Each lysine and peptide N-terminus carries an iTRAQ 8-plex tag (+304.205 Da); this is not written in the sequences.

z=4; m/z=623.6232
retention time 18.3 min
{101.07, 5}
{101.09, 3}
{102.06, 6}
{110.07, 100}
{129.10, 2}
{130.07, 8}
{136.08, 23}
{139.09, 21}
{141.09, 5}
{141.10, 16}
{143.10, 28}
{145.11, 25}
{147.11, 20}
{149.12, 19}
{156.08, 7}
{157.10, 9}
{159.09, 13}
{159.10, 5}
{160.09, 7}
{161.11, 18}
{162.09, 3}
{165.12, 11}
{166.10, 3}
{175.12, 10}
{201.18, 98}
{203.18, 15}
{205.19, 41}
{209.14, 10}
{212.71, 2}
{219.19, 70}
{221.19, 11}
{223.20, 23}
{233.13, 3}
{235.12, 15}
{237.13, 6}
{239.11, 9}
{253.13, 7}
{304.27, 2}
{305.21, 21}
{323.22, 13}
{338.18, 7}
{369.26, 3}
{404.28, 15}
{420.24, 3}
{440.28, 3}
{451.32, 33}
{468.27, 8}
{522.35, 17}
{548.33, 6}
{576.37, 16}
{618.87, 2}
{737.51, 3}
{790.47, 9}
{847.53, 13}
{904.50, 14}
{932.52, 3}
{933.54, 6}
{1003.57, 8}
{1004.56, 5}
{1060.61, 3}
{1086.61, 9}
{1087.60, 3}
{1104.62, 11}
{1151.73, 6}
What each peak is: 102.06 Imm-E, 110.07 Imm-H, 305.21 tag ion, 338.18 int(VTH), 404.28 b1, 451.32 y1, 548.33 b3, 576.37 y6++, 790.47 b5, 904.50 b6, 1003.57 b7, 1086.61 b8-H2O, 1087.60 b8-NH3, 1104.62 b8, 1151.73 y6
First choice: VGSLENVTHVPGGGKK (99%)
Modifications: only the fixed ones; Share of listed intensity explained: 29%; Bonds covered: 8 of 15; Precursor neutral mass: 2490.464 Da

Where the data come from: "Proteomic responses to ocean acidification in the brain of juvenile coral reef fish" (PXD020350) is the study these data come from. The sample comes from Acanthochromis polyacanthus. The study examines how elevated CO2 (short-term, long-term developmental and inter-generational exposure) affects the brain proteome of 5-week-old juvenile spiny damselfish whose parents were either behaviourally sensitive or tolerant to elevated CO2. Pools of three brains per treatment and parental phenotype were labelled with iTRAQ 8-plex, giving two experiments (two family lines) each mixing four CO2 treatments for two parental phenotypes. Protein digestion was performed with trypsin. MS used: Q Exactive HF.